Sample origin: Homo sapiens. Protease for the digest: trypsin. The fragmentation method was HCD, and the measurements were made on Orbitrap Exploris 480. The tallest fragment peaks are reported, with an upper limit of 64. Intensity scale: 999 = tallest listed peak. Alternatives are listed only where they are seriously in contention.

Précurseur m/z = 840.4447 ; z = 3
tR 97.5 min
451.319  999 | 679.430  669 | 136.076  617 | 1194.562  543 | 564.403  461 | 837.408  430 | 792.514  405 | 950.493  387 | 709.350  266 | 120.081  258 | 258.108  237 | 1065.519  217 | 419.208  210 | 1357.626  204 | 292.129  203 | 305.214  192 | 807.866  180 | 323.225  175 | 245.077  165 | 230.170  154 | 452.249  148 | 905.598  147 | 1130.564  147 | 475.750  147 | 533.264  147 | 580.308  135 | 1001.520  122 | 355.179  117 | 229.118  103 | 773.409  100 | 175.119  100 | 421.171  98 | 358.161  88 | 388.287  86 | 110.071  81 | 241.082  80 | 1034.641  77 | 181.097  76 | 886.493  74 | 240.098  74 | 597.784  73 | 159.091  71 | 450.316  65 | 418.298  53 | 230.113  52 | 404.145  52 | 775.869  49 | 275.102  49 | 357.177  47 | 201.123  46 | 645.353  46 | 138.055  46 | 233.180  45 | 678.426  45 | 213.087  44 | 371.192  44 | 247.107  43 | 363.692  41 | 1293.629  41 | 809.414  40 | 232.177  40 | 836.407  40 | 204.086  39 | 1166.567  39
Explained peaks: 136.076 [imm Y], 201.123 [int. LD-CO], 229.118 [int. LD], 230.113 [int. QQ(deam)-CO], 245.077 [int. DE], 258.108 [int. QQ(deam)], 292.129 [int. YQ], 305.214 [cleaved tag], 357.177 [int. QLD], 358.161 [int. LDE], 371.192 [int. Q(deam)QL], 421.171 [int. EYQ], 451.319 [y1], 452.249 [b1], 564.403 [y2], 580.308 [b2], 645.353 [b3-CH4SO], 679.430 [y3], 709.350 [b3], 773.409 [b4-CH4SO], 792.514 [y4], 809.414 [a4], 837.408 [b4], 886.493 [b5-CH4SO], 905.598 [y5], 950.493 [b5], 1001.520 [b6-CH4SO], 1034.641 [y6], 1065.519 [b6], 1130.564 [b7-CH4SO], 1166.567 [a7], 1194.562 [b7], 1293.629 [b8-CH4SO], 1357.626 [b8]
Best match: (tmtpro)-M(ox)QQ(deam)QLDEYQELLDIK(tmtpro), probability 0.95
Mods: a TMTpro tag on the N-terminus, oxidation on M1, deamidation on Q3 and a TMTpro tag on K15
Chemical formula: C98[13C]14H181N21[15N]4O37S
Error: +0.0 ppm
Bond coverage: 14 of 14
Source protein: Prelamin-A/C (LMNA, P02545)
Organism: Homo sapiens